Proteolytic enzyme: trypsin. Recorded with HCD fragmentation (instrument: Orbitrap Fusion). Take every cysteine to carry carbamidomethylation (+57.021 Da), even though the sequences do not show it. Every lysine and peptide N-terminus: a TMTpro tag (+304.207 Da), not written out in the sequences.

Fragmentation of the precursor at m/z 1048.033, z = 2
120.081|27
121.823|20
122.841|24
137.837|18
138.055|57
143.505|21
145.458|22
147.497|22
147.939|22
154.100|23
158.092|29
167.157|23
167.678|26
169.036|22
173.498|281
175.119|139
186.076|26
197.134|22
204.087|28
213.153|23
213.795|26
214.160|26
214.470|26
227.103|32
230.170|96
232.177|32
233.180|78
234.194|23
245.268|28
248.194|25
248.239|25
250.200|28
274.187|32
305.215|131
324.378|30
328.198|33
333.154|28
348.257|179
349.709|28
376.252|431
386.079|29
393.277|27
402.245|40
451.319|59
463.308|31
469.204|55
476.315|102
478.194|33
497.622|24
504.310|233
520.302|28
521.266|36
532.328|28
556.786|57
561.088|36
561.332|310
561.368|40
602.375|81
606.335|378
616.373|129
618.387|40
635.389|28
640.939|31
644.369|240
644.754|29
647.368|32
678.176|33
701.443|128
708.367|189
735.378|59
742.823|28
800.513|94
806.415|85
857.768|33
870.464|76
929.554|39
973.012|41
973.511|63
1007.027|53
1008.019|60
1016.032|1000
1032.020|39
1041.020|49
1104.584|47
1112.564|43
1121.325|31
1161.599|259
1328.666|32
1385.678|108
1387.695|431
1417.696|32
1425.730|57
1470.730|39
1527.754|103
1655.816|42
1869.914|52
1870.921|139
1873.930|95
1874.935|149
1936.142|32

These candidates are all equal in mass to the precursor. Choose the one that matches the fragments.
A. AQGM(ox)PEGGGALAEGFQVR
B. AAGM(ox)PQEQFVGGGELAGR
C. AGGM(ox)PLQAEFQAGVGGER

AQGM(ox)PEGGGALAEGFQVR, listed as A. Looking at matched b and y ions, we get 13 for A, 3 for B and 2 for C.

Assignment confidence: 0.99
Annotation:
| m/z | ion |
|---|---|
| 175.119 | y1+ |
| 274.187 | y2+ |
| 402.245 | y3+ |
| 606.335 | y5+ |
| 735.378 | y6+ |
| 806.415 | y7+ |
| 1104.584 | y11+ |
| 1161.599 | y12+ |
| 1387.695 | y14+ |
| 376.252 | b1+ |
| 504.310 | b2+ |
| 561.332 | b3+ |
| 708.367 | b4+ |
| 158.092 | y1-NH3+ |
| 973.511 | y9-NH3+ |
| 1470.730 | y15-CH4SO+ |
| 1527.754 | y16-CH4SO+ |
| 1655.816 | y17-CH4SO+ |
| 644.369 | b4-CH4SO+ |
| 870.464 | b6-CH4SO+ |
| 1112.564 | b10-CH4SO+ |
| 1425.730 | b13-CH4SO+ |
| 348.257 | a1+ |
| 476.315 | a2+ |
| 1016.032 | parent-CH4SO++ |
| 333.154 | int GFQ |
| 469.204 | int PEGGGA |
| 120.081 | immonium F |
| 305.215 | intact tag |